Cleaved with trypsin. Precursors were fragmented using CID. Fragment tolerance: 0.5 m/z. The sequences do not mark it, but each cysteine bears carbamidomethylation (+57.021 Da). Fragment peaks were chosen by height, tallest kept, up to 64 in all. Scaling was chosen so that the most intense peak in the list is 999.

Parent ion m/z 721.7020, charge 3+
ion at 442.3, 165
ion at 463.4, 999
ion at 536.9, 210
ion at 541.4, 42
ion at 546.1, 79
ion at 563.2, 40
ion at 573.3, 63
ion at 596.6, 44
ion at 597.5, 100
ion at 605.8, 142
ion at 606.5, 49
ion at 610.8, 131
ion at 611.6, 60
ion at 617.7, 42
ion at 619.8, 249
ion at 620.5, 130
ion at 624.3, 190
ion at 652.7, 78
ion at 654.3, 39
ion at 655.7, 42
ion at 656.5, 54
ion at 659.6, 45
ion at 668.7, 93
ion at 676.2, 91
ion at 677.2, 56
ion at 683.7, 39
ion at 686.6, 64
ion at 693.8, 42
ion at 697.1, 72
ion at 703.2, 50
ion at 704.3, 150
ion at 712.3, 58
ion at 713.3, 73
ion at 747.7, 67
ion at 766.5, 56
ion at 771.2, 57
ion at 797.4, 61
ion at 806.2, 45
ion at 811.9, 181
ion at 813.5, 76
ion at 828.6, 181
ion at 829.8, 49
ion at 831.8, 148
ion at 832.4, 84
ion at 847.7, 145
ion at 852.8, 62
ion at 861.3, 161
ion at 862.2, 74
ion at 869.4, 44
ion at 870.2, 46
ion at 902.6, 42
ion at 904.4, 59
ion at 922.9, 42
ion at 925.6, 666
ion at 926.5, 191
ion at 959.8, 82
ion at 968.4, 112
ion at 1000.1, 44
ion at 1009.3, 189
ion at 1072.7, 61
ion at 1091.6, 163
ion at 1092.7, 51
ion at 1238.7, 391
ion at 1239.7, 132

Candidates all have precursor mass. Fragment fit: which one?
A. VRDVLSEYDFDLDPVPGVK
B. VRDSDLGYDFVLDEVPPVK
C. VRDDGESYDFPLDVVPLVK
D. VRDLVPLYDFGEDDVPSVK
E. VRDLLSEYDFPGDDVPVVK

It is E, VRDLLSEYDFPGDDVPVVK. b and y ion matches: 6 for A, 6 for B, 6 for C, 4 for D and 22 for E.

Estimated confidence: near certain, 99%
Marked peaks: 442.3 y4, 463.4 y9++, 536.9 y10++, 541.4 y5, 597.5 b5, 619.8 b10++, 656.5 y6, 668.7 b11++, 676.2 y12++, 697.1 b12++, 811.9 b14++, 813.5 b7, 828.6 y8, 861.3 b15++, 925.6 y9, 926.5 y9 M+1, 959.8 b17++, 1009.3 b18++, 1072.7 y10, 1091.6 b9, 1092.7 b9 M+1, 1238.7 b10, 1239.7 b10 M+1